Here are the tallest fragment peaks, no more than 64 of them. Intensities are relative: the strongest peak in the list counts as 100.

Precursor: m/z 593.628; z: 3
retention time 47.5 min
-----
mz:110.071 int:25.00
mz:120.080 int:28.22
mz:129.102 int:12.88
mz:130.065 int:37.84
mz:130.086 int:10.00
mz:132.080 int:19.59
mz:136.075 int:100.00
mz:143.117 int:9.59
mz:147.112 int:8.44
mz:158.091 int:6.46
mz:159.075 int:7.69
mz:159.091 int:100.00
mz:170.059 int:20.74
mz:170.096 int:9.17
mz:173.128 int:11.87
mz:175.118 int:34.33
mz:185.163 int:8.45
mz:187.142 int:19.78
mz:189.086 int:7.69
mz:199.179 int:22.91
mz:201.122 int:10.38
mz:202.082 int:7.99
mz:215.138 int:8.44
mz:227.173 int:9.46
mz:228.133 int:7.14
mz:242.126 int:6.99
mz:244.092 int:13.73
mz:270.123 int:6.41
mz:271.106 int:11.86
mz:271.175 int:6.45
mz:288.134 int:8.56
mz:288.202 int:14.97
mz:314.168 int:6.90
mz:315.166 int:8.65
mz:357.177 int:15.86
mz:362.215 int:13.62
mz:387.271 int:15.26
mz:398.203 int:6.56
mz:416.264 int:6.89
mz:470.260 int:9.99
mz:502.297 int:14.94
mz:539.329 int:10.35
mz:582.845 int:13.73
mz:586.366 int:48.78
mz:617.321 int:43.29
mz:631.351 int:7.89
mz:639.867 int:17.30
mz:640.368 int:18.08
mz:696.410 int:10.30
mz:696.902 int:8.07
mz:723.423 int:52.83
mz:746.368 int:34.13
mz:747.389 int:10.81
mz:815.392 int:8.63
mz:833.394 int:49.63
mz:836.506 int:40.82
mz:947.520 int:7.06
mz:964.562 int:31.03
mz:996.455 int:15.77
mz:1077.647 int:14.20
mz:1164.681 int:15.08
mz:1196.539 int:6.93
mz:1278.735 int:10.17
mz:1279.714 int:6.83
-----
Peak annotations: 175.118 -> y1, 288.202 -> y2, 387.271 -> y3, 502.297 -> y4, 617.321 -> y5, 746.368 -> y6, 833.394 -> y7, 996.455 -> y8, 1196.539 -> y10, 227.173 -> b2, 470.260 -> b4, 158.091 -> y1-NH3, 271.175 -> y2-NH3, 815.392 -> y7-H2O, 199.179 -> a2, 314.168 -> internal ELA, 357.177 -> internal LNE, 136.075 -> imm. Y
Best hit: LLNELAEYSEDDVLR
Posterior probability: 99%
Other contenders: nothing close
Modifications: none
Formula: C77H123N19O29
Matched intensity: 35%
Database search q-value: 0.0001
Stretches of unproven order: N3-E4, A6-E7
Further peaks fit a co-eluting peptide: WTTLNSLQLHGLQLR [z=3] - 288.134 -> b2, 416.264 -> y3, 586.366 -> y5, 723.423 -> y6, 836.506 -> y7, 964.562 -> y8, 1077.647 -> y9, 1164.681 -> y10

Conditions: The protease used was trypsin. Setup: Orbitrap Exploris 480, HCD.